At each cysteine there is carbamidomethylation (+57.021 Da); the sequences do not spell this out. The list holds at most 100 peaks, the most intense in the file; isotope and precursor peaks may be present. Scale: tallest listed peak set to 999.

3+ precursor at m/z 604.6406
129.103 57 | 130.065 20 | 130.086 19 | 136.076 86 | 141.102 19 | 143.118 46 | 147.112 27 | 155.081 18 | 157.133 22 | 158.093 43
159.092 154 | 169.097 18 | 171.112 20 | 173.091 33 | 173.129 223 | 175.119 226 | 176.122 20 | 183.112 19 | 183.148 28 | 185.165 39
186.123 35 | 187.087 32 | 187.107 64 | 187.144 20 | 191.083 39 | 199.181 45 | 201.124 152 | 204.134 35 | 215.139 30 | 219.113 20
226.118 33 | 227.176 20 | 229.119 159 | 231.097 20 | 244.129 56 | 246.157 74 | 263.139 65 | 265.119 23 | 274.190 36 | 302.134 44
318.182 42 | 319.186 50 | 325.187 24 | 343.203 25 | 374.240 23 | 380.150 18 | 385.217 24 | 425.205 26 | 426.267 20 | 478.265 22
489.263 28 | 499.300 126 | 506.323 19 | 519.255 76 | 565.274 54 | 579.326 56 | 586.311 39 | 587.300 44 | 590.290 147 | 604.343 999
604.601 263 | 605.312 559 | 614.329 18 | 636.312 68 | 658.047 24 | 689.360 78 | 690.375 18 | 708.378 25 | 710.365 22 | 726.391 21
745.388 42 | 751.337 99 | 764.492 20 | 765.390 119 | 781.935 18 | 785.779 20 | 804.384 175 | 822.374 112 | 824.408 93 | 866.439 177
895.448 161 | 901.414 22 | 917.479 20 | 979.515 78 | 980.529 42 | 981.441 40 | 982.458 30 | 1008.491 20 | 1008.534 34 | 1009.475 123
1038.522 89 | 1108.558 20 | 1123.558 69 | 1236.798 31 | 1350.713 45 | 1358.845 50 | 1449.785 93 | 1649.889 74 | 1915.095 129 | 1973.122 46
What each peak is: 175.12 y1+; 519.26 y4+; 590.29 y5+; 689.36 y6+; 804.38 y7+; 917.48 y8+; 229.12 b2+; 385.22 b3+; 579.33 b5+; 710.37 b6+; 824.41 b7+; 895.45 b8+; 1008.53 b9+; 1123.56 b10+; 158.09 y1-NH3+; 201.12 a2+; 176.12 y1+ iso1
Sequence: LDRPPMNALDVATQDR (99%)
PTMs: none
Elemental formula: C75H126N24O26S
Calculated monoisotopic mass: 1810.8996 Da
Error: +0.2 ppm
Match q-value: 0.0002
Species: Streptomyces rimosus
Precursor neutral mass: 1810.900 Da
Residues the ladder does not order: L1-D2, T13-D15

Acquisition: Taxon: Streptomyces rimosus subsp. rimosus. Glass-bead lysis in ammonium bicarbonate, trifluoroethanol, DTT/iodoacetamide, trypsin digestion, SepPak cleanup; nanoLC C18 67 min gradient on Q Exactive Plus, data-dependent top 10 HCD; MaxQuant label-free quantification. Experimental condition: material: cells. The peptides result from digestion with trypsin. Note that fragments of known charge are reported as if singly charged.